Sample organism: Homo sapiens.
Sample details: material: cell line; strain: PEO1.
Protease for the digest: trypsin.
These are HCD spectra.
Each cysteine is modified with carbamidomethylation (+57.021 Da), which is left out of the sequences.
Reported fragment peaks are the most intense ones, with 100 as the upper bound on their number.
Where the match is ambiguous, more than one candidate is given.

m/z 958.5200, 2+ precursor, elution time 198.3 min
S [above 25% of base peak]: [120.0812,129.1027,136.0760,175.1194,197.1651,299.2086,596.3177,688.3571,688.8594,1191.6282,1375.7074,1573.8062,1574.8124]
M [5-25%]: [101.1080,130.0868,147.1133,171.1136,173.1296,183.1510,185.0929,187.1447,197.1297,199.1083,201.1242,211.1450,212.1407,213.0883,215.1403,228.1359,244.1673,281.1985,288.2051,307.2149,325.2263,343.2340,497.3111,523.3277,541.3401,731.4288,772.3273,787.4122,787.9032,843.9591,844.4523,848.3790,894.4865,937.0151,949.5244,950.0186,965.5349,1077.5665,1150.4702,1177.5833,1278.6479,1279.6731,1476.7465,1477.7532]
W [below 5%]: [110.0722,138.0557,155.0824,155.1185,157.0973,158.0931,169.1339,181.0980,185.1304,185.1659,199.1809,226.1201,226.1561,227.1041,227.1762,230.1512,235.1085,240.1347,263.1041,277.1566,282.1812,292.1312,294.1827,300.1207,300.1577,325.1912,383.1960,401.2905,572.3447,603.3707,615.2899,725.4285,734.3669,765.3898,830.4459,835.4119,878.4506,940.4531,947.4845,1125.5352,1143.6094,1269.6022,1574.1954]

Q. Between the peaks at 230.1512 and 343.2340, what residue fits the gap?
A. Measured gap 113.0828 versus residue mass 113.0841: a match to leucine or isoleucine (L/I).

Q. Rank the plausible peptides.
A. KTLPTPSPEAYQAMLLR [99%]

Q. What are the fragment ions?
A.
175.1194 → y1
288.2051 → y2
401.2905 → y3
603.3707 → y5
731.4288 → y6
894.4865 → y7
965.5349 → y8
1191.6282 → y10
596.3177 → y10^2+
1278.6479 → y11
1375.7074 → y12
688.3571 → y12^2+
1476.7465 → y13
1573.8062 → y14
787.4122 → y14^2+
843.9591 → y15^2+
230.1512 → b2
343.2340 → b3
541.3401 → b5
725.4285 → b7
158.0931 → y1-NH3
1077.5665 → y9-NH3
212.1407 → b2-H2O
325.2263 → b3-H2O
523.3277 → b5-H2O
101.1080 → a1
949.5244 → prec-H2O^2+
950.0186 → prec-NH3^2+
157.0973 → int PS-CO
171.1136 → int PT-CO
181.0980 → int PT-H2O
183.1510 → int LP-CO
185.0929 → int PS
187.1447 → int TL-CO
197.1297 → int TL-H2O
199.1083 → int PT
199.1809 → int LL-CO
211.1450 → int LP
215.1403 → int TL
227.1041 → int PE
227.1762 → int LL
235.1085 → int AY
292.1312 → int YQ
383.1960 → int PTPS
136.0760 → imm Y
688.8594 → y12^2+ isotope
1477.7532 → y13 isotope
1574.8124 → y14 isotope

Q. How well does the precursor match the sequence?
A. m/z (calc) = 958.5191; error = +0.9 ppm.

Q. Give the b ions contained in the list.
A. b2, b3, b5 and b7.

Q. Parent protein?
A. Glutathione S-transferase theta-2B (GSTT2B, P0CG30), residues 223 to 239 (shared; other genes: 1).

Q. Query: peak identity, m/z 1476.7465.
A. Identity of m/z 1476.7465: y13 - the last 13 residues (TPSPEAYQAMLLR), charge 1+.